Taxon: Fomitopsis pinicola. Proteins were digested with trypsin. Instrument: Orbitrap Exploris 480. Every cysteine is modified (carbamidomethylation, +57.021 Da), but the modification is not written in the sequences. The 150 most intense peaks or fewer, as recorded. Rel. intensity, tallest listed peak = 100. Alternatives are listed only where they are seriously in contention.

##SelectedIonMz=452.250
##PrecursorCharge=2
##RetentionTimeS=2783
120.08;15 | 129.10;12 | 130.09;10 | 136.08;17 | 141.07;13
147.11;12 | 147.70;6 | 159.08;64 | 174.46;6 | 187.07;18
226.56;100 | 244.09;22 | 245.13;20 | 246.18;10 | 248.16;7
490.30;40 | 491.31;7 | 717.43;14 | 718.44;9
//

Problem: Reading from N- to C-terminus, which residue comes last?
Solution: It is lysine (K).

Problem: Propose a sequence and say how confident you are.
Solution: DAGAVPFVK
Confidence: 99%

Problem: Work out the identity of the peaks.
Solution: 147.11 is y1 | 246.18 is y2 | 490.30 is y4 | 717.43 is y7 | 187.07 is b2 | 244.09 is b3 | 129.10 is y1-18 | 130.09 is y1-17 | 159.08 is a2 | 245.13 is int. PF | 120.08 is immonium F | 491.31 is y4 isotope | 718.44 is y7 isotope

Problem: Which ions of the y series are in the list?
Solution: y1, y2, y4 and y7.

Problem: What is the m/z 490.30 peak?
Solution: The ion y4 gives the peak at m/z 490.30; it corresponds to the last 4 residues (PFVK), charge 1+.

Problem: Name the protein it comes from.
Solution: amidase (DAEQUDRAFT_674795, A0A165N6F9, Daedalea quercina), residues 143 to 151; the same sequence is also encoded elsewhere (other genes: 1).

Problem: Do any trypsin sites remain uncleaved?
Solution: None present.